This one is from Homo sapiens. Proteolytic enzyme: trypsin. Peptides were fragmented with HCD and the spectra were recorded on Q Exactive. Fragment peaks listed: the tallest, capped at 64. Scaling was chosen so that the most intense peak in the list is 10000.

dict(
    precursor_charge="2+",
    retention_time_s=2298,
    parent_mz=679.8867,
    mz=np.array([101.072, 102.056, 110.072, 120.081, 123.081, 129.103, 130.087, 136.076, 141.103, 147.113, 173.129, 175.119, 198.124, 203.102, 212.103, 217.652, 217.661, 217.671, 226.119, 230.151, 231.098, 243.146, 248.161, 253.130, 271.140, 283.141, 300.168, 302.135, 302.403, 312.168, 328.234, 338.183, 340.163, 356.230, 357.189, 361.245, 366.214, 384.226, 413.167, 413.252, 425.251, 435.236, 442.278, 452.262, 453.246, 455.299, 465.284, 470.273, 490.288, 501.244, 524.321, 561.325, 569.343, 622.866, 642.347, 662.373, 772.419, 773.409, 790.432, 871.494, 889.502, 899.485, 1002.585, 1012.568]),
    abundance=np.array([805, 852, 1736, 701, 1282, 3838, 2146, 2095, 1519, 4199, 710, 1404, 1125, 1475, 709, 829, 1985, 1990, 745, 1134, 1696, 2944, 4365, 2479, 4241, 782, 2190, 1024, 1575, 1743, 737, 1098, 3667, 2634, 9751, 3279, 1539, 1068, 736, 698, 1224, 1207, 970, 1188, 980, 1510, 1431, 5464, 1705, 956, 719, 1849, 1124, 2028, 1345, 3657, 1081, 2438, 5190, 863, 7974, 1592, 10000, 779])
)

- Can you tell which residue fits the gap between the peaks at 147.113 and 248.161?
  The residue matching the gap of 101.048 is threonine (T), residue mass 101.048.

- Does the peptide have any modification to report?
  Yes, this peptide has a diglycine remnant of ubiquitin on K2.

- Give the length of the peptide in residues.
  11 residues in total.

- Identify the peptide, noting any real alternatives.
  NK[+114.0429]LVQTAELTK
How sure: high
Also possible: nothing close

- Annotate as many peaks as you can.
  * 101.07 = Imm-Q
* 102.06 = Imm-E
* 129.10 = y1-H2O
* 130.09 = y1-NH3
* 147.11 = y1
* 230.15 = y2-H2O
* 248.16 = y2
* 302.14 = internal TAE
* 328.23 = internal K[+114.0429]L-CO
* 340.16 = b2-NH3
* 356.23 = internal K[+114.0429]L
* 357.19 = b2
* 361.25 = y3
* 442.28 = a3
* 452.26 = b3-H2O
* 453.25 = b3-NH3
* 455.30 = internal K[+114.0429]LV
* 470.27 = b3
* 490.29 = y4
* 561.33 = y5
* 569.34 = b4
* 622.87 = y10++
* 662.37 = y6
* 772.42 = y7-H2O
* 773.41 = y7-NH3
* 790.43 = y7
* 871.49 = y8-H2O
* 889.50 = y8
* 1002.59 = y9

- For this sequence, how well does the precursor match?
  Error in ppm: +1.7 (calculated m/z 679.8855).

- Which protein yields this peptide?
  Glia maturation factor beta (GMFB, P60983), residues 109 to 119.

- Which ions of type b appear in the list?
  b2, b3 and b4.

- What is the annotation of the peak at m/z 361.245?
  The peak at m/z 361.245 is assigned to y3, which represents the last 3 residues (LTK), charge 1+.